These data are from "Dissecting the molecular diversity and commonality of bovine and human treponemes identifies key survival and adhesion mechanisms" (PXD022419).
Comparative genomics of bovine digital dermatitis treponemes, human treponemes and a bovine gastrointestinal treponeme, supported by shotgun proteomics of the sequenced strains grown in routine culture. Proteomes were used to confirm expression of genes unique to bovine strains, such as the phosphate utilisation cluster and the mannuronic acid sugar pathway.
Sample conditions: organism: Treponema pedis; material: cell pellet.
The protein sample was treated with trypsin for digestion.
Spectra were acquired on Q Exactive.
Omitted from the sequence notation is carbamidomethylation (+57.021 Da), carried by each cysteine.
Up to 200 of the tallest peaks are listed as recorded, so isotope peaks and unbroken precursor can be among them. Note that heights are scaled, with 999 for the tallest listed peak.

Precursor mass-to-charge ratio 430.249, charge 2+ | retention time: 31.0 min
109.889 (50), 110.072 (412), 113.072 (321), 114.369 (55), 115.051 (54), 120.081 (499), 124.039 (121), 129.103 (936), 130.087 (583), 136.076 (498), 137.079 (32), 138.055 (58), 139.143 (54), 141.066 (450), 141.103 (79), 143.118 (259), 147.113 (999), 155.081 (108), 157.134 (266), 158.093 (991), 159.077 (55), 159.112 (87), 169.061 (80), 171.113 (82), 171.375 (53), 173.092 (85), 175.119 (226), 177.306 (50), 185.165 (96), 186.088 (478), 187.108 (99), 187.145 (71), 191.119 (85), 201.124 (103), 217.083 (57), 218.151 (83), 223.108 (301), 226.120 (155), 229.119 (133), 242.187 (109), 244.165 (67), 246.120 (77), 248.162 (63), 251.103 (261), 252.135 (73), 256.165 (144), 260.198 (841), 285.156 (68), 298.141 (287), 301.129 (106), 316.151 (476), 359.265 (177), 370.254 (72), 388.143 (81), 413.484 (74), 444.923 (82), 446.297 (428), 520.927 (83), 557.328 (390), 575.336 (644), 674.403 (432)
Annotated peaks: 147.113 (y1), 260.198 (y2), 359.265 (y3), 446.297 (y4), 575.336 (y5), 674.403 (y6), 186.088 (b2), 285.156 (b3), 129.103 (y1-H2O), 130.087 (y1-NH3), 242.187 (y2-H2O), 557.328 (y5-H2O), 169.061 (b2-NH3), 158.093 (a2), 143.118 (AV-CO internal), 159.112 (SV-CO internal), 171.113 (AV internal), 187.108 (SV internal), 201.124 (VE-CO internal), 217.083 (ES internal), 229.119 (VE internal), 298.141 (VES-H2O internal), 316.151 (VES internal)
Proposed sequence: NAVESVLK (99%)
Elemental formula: C37H66N10O13; Explained intensity: 61%; From protein: Amino acid ABC transporter amino acid-binding protein (TPE_0549, S5ZSH8); Residues whose order the peaks leave open: N1-A2